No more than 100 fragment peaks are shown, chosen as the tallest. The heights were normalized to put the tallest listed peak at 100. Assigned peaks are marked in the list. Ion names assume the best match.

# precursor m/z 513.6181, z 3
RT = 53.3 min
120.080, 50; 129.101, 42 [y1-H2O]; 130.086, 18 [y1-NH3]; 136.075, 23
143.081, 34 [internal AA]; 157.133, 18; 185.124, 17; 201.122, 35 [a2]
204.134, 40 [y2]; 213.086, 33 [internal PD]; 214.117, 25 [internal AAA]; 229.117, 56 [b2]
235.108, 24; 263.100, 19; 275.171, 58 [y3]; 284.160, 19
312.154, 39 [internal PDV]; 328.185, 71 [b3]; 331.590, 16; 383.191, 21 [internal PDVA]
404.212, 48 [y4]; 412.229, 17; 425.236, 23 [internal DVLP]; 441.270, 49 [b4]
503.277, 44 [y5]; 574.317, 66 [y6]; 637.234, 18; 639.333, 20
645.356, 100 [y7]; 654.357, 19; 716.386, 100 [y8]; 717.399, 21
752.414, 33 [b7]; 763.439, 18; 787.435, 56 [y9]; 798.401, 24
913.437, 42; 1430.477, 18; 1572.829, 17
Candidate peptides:
- LDVLPDVAAAAVEAGK, 0.99
Mods: none; Elemental formula: C68H115N17O23; Theoretical neutral mass: 1537.8352 Da; Error: -1.8 ppm; Share of listed intensity explained: 71%; Stretches of unproven order: L1-D2, P5-V7, G15-K16

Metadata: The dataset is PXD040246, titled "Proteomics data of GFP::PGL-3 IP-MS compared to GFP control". Derived from Caenorhabditis elegans. Digestion was done with trypsin. How were the spectra acquired? On Orbitrap Exploris 480, using HCD.